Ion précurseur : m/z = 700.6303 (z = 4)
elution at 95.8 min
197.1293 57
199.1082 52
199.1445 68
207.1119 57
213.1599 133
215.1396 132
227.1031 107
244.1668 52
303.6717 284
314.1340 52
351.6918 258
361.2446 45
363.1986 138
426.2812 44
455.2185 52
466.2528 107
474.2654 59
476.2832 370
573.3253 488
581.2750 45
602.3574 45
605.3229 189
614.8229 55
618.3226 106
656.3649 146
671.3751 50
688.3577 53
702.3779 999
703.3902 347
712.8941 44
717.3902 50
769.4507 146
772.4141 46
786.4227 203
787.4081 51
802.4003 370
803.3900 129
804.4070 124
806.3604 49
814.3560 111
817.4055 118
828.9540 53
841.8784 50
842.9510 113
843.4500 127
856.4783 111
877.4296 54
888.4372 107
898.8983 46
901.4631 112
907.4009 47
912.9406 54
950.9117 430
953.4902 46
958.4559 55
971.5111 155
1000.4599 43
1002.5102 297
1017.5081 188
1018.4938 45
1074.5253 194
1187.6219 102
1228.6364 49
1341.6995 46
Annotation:
361.2446,y3
573.3253,y5
688.3577,y6
802.4003,y7
901.4631,y8
1002.5102,y9
1187.6219,y21^2
426.2812,b4
656.3649,b6
769.4507,b7
856.4783,b8
971.5111,b9
1228.6364,b11
614.8229,b11^2
671.3751,b12^2
786.4227,b14^2
842.9510,b15^2
953.4902,b9-H2O
712.8941,b13-H2O^2
314.1340,internal-PDT
843.4500,b15^2+i
ID: RLGVTELSDKEITELITVNDPDTLK
Probability correct: 0.99
Not ruled out: none close
PTMs: none; Error: +0.3 ppm; Matched intensity: 33%; Backbone bonds with an ion: 15 of 24; Protein match: CitMHS family transporter (IGS65_003165, A0AAX1K4B4); Location: 227-251; Protein's organism: Streptococcus mutans; Measured neutral mass: 2798.492 Da; Residues the ladder does not order: R1-V4, T5-E6, K10-E11, T13-E14, P21-D22, T23-K25

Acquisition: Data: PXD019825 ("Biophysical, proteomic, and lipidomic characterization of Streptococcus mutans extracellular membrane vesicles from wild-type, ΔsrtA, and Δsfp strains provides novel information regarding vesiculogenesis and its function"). The material is from Streptococcus mutans serotype C. Recorded for this sample: material: cytoplasmic membrane; medium: Terleckyj defined medium; genotype: wild type. Protease: trypsin. Acquisition was done on Q Exactive HF.